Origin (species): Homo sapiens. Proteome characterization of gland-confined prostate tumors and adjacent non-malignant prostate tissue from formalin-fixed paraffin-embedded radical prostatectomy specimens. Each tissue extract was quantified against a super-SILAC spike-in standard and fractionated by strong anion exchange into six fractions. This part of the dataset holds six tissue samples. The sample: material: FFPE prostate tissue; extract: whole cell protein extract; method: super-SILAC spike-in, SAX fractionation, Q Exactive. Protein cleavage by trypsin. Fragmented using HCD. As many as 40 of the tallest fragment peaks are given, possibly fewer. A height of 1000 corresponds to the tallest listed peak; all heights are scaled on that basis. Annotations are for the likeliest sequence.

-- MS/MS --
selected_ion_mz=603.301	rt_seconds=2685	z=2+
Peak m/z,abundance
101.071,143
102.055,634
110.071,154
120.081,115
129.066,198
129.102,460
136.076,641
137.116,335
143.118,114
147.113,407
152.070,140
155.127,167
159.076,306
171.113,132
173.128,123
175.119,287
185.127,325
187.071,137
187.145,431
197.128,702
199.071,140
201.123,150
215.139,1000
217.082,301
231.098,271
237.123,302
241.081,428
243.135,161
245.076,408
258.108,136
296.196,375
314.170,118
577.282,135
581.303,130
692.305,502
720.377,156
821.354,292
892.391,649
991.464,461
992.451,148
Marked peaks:
102.06 imm E
129.10 y(1)-H2O
143.12 int VA-CO
147.11 y(1)
171.11 int VA
173.13 int TV-CO
187.15 a(2)
197.13 b(2)-H2O
201.12 int TV
215.14 b(2)
217.08 int EN[+0.9840]-CO
231.10 int ET
245.08 int EN[+0.9840]
296.20 b(3)-H2O
577.28 y(5)
692.31 y(6)
821.35 y(7)
892.39 y(8)
991.46 y(9)
First choice: LTVAEN[+0.9840]EAETK (prob. 0.99)
Modifications: deamidation on N6
Formula: C50H84N12O22
Organism: Homo sapiens
Stretches of unproven order: L1-T2, E7-T10